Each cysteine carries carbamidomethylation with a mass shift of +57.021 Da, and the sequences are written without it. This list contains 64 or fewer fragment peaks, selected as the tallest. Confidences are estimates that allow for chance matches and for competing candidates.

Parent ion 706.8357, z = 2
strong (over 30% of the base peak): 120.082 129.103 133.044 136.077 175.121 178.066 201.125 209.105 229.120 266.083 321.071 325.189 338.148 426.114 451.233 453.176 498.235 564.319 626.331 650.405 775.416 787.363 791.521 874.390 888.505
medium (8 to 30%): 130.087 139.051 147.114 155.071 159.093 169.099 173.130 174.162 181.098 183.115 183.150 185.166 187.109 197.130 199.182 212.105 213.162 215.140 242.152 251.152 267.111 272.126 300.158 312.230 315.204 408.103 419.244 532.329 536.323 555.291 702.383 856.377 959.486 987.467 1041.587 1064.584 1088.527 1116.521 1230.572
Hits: {"AHEILPNLVCCS": "99%"}
Modified residues: only the fixed ones; Mass error: -1.4 ppm; Share of listed intensity explained: 32%; Bonds covered: 8 of 11; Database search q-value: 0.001; Source protein: T-complex protein 1 subunit theta (CCT8, P50990); Location: 139-150; Species: Homo sapiens; Measured neutral mass: 1411.657 Da; Stretches of unproven order: A1-H2, P6-N7, C11-S12
Matched peaks: 266.083 y2+, 426.114 y3+, 209.105 b2+, 338.148 b3+, 451.233 b4+, 564.319 b5+, 775.416 b7+, 888.505 b8+, 408.103 y3-H2O+, 536.323 a5+, 325.189 internal-LPN, 133.044 immonium C(cam)

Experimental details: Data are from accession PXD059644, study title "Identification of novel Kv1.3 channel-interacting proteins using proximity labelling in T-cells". The sample was sourced from Homo sapiens. Recorded for this sample: strain: Jurkat clone E6-1; material: cells; medium: RPMI-1640 with 10% FBS. The sample was digested using trypsin. Instrument = Q Exactive. Fragment m/z values are singly charged equivalents where a charge could be assigned, and as recorded otherwise.